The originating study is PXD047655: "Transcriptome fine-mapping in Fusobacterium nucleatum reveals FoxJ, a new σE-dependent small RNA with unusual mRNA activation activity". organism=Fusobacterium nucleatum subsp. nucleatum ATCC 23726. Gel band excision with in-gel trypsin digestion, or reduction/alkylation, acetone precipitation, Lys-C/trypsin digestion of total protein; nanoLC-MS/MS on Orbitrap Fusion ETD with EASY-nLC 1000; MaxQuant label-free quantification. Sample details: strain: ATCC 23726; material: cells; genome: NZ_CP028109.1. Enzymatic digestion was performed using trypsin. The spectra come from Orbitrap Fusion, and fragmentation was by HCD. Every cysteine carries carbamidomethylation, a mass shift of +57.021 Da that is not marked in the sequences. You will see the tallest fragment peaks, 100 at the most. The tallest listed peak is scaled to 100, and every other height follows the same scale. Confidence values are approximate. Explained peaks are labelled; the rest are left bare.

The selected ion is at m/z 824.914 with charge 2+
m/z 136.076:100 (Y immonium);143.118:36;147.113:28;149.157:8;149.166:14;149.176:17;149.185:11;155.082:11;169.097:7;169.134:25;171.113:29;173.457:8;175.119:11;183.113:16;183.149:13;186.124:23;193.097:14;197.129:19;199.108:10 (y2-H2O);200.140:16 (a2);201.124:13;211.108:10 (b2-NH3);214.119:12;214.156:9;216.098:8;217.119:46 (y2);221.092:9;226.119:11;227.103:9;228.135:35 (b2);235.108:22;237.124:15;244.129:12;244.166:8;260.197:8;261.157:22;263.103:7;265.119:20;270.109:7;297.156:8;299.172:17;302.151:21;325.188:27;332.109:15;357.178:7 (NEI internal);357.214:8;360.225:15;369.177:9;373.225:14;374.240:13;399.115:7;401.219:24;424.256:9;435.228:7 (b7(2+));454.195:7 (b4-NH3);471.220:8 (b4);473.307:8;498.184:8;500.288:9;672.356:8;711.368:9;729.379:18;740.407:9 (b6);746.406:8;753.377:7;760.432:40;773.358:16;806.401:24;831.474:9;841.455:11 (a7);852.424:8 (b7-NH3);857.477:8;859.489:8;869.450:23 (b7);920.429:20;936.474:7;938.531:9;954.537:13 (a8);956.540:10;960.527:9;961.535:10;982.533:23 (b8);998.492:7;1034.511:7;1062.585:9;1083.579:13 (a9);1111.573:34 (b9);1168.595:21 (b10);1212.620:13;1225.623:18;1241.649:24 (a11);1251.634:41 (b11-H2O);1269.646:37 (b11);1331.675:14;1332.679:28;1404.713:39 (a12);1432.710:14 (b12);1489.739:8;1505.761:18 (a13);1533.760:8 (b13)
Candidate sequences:
#1 LNNEIREIEGTYTP, 0.98
PTMs: none | Monoisotopic mass: 1647.8104 Da | Source protein: Uncharacterized protein (HMPREF0397_0092, D5RA57) | Position in protein: 248-261 | Protein's organism: Fusobacterium nucleatum | Precursor neutral mass: 1647.813 Da